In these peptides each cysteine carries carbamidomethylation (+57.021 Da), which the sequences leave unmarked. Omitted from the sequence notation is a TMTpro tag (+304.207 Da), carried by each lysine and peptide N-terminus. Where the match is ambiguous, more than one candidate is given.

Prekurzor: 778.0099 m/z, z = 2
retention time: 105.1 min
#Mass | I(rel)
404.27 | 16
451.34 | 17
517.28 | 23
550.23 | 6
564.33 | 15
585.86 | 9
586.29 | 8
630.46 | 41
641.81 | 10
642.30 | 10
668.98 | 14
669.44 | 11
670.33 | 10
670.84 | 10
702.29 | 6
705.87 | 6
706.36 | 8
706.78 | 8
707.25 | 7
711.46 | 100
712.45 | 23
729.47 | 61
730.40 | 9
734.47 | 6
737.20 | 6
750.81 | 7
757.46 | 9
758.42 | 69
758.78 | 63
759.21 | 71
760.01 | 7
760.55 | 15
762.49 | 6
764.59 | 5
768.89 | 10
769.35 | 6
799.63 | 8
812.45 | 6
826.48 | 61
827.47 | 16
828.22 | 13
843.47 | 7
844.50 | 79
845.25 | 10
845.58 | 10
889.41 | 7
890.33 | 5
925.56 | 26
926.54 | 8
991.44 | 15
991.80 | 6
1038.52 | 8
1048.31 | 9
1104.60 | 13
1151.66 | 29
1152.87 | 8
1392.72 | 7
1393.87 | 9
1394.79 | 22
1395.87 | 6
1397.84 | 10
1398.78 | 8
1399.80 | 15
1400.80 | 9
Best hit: VLLVDFLK
Estimated confidence: 0.99
Mods: only the fixed ones
Calculated mass: 1554.0042 Da
Share of listed intensity explained: 50%
Backbone bonds with an ion: 7 of 7
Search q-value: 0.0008
What each peak is: 404.27: b1 | 451.34: y1 | 517.28: b2 | 564.33: y2 | 630.46: b3 | 711.46: y3 | 712.45: y3 13C | 729.47: b4 | 730.40: b4 13C | 768.89: p-18^2+ | 826.48: y4 | 827.47: y4 13C | 844.50: b5 | 925.56: y5 | 926.54: y5 13C | 991.44: b6 | 1038.52: y6 | 1104.60: b7 | 1151.66: y7

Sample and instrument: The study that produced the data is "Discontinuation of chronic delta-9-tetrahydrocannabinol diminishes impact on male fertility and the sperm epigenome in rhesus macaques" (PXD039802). The sample was sourced from Macaca mulatta. Seminal fluid proteins digested on S-Trap micro with trypsin, labelled with TMTpro 18-plex in two plexes with pooled references; 2D reversed-phase fractionation (20 fractions), 140-min LC, Orbitrap Fusion SPS-MS3. Sample conditions: run type: fraction series; material: seminal fluid; mixed conditions: pre-THC, moderate THC, heavy THC and post-discontinuation samples plus pooled reference. Proteins were digested with trypsin. The mass spectrometer was Orbitrap Fusion. The fragment scans are low resolution (about ±0.5 m/z).